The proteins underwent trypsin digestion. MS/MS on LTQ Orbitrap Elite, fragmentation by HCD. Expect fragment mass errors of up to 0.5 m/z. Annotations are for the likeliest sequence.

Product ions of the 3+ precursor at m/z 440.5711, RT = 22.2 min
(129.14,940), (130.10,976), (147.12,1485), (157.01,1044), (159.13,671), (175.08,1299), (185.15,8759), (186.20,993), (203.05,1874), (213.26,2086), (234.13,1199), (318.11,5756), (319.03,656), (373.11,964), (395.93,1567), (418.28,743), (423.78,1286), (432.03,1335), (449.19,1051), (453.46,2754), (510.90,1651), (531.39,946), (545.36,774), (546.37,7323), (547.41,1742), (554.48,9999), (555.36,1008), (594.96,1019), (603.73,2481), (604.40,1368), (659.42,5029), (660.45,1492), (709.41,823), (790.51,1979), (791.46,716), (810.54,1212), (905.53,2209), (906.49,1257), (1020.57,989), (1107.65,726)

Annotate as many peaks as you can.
{"129.14": "y1-H2O", "130.10": "y1-NH3", "147.12": "y1", "185.15": "a2", "213.26": "b2", "234.13": "y2", "395.93": "y7 2+", "453.46": "y8 2+", "510.90": "y9 2+", "545.36": "y10-H2O 2+", "546.37": "y5", "547.41": "y5 isotope", "554.48": "y10 2+", "594.96": "y11-H2O 2+", "603.73": "y11 2+", "659.42": "y6", "660.45": "y6 isotope", "790.51": "y7", "791.46": "y7 isotope", "905.53": "y8", "906.49": "y8 isotope", "1020.57": "y9", "1107.65": "y10"}

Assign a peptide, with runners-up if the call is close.
IVSDDMIGRVSK
Estimated probability: 99%

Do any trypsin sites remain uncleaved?
1; cleavage was missed after R9.

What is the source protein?
Plasmid maintenance system antidote protein, XRE family (Ccel_1150, B8I007, Ruminiclostridium cellulolyticum), residues 42 to 53.

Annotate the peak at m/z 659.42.
The ion y6 accounts for m/z 659.42: the last 6 residues (IGRVSK), charge 1+.